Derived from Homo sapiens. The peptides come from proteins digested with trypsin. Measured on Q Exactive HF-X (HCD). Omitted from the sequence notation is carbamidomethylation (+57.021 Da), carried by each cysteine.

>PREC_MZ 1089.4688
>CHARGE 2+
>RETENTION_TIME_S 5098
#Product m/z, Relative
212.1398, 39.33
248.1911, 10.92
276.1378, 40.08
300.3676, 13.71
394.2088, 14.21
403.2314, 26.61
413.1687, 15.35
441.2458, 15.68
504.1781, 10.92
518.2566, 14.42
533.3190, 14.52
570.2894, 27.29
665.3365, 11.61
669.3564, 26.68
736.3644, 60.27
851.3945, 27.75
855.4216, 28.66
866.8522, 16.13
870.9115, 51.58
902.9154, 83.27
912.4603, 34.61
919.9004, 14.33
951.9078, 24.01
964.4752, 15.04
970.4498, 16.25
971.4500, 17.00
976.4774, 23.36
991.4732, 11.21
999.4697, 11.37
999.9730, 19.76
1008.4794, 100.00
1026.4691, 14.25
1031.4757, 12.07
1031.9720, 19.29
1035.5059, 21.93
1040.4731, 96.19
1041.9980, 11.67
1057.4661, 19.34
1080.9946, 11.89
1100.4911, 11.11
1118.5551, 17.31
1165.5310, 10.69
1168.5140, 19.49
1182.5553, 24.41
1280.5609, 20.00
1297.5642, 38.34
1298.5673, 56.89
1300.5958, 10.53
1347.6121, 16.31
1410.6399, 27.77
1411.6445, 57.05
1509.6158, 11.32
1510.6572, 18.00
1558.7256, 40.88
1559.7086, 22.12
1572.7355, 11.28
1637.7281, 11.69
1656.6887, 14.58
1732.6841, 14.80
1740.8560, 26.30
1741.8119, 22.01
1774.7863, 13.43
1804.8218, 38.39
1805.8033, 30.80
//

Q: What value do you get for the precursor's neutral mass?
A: First m/z − 1.00728, then × 2: 2176.923 Da.

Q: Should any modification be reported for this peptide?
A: The answer is yes: oxidation on M1, phosphorylation on S6 and oxidation on M10.

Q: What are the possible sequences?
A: M[Oxidation]KPAGS[Phospho]VNDM[Oxidation]ALDAFDLDR
P(correct): 99%

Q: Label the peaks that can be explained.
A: 212.14: b(2)-64 | 276.14: b(2) | 403.23: y(3) | 518.26: y(4) | 665.34: y(5) | 736.36: y(6) | 851.39: y(7) | 902.92: y(17)-98(2+) | 919.90: y(17)-64(2+) | 951.91: y(17)(2+) | 964.48: y(8) | 1035.51: y(9) | 1040.47: prec-98(2+) | 1057.47: prec-64(2+) | 1118.56: y(10)-64 | 1165.53: y(10)-17 | 1182.56: y(10) | 1280.56: y(11)-17 | 1297.56: y(11) | 1298.57: y(11) 13C | 1347.61: y(12)-64 | 1510.66: y(13) | 1804.82: y(17)-98

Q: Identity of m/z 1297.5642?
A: That peak, m/z 1297.5642, is y(11): the last 11 residues (DMALDAFDLDR), charge 1+.

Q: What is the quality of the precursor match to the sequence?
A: The calculated m/z equals 1089.4658; accordingly, the error equals +2.8 ppm.

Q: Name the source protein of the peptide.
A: Ena/VASP-like protein (EVL, Q9UI08), residues 364 to 382.